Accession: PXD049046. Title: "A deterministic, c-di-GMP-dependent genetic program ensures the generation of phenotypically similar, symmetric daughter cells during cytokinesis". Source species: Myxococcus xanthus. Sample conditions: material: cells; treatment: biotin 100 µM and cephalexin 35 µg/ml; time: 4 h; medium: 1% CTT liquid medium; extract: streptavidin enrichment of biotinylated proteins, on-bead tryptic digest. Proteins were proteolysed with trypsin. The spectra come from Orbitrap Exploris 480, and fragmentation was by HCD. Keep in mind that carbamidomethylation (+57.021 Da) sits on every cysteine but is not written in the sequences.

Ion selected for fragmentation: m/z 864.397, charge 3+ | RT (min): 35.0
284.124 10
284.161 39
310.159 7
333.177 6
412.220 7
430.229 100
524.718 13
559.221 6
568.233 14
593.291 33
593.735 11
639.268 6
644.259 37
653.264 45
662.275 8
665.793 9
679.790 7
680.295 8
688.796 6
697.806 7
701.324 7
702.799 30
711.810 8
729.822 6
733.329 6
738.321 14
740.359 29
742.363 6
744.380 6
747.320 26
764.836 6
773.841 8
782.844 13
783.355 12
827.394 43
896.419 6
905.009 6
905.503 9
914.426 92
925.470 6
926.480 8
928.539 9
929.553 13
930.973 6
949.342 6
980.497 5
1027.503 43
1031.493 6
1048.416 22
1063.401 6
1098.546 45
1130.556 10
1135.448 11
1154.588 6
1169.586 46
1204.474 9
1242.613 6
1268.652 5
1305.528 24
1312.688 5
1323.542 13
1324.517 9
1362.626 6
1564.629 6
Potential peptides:
- YDAHPM[+15.9949]SMVSSTVAALSSFYPDAK: 50%
- YDAHPMSM[+15.9949]VSSTVAALSSFYPDAK: 50%
Neutral mass: 2590.169 Da
Fragment ions for the leading candidate:
333.177  y3
430.229  y4
593.291  y5
740.359  y6
827.394  y7
914.426  y8
1027.503  y9
1098.546  y10
1169.586  y11
1268.652  y12
930.973  y18(2+)
949.342  b8
1048.416  b9
524.718  b9(2+)
1135.448  b10
568.233  b10(2+)
1323.542  b12
662.275  b12(2+)
711.810  b13(2+)
747.320  b14(2+)
782.844  b15(2+)
412.220  y4-18
896.419  y8-18
559.221  b10-18(2+)
1204.474  b11-18
1305.528  b12-18
653.264  b12-18(2+)
702.799  b13-18(2+)
738.321  b14-18(2+)
773.841  b15-18(2+)
284.124  int(PDA)